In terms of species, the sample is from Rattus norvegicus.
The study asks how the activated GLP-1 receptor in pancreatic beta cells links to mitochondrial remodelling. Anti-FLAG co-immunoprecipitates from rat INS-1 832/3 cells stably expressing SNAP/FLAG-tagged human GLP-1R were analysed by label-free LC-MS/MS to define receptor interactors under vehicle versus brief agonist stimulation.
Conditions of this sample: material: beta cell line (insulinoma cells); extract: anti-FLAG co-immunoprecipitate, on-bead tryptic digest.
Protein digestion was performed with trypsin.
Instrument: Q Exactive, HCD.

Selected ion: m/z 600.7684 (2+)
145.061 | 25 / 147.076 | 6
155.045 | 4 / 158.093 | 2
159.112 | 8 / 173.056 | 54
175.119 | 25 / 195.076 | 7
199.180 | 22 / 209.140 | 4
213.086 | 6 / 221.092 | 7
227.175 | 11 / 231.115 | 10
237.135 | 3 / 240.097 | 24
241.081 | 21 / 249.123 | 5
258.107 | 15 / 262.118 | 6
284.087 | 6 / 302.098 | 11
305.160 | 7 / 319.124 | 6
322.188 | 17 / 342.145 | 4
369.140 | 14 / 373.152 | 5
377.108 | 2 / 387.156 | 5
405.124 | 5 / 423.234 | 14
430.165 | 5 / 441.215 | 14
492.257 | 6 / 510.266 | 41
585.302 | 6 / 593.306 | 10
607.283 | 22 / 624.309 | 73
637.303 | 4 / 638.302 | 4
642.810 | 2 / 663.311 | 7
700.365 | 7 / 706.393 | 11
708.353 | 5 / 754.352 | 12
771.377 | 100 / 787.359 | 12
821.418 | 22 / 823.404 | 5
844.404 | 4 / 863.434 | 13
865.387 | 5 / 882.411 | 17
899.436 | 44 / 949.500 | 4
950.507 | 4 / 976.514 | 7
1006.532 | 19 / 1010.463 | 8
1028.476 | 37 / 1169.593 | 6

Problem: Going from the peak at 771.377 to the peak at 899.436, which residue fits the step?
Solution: The distance between the peaks is 128.059, which fits the residue mass of glutamine (Q), 128.059.

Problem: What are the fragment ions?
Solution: 175.119 y1, 322.188 y2, 423.234 y3, 510.266 y4, 624.309 y5, 771.377 y6, 899.436 y7, 1028.476 y8, 173.056 b1, 302.098 b2, 158.093 y1-NH3, 305.160 y2-NH3, 492.257 y4-H2O, 607.283 y5-NH3, 754.352 y6-NH3, 882.411 y7-NH3, 441.215 y7-H2O^2+, 1010.463 y8-H2O, 284.087 b2-H2O, 145.061 a1, 240.097 internal EQ-H2O, 249.123 internal TF, 258.107 internal EQ, 262.118 internal FN

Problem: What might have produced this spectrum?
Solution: [Carbamyl]-EEQFNSTFR
Match confidence: 90%

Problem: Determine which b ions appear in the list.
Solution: b1 and b2.

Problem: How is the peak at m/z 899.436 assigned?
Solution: m/z 899.436 is labelled y7, which refers to the last 7 residues (QFNSTFR), charge 1+.

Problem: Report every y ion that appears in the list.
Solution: y1, y2, y3, y4, y5, y6, y7 and y8.

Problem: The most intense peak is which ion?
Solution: m/z 771.377 is labelled y6, which refers to the last 6 residues (FNSTFR), charge 1+.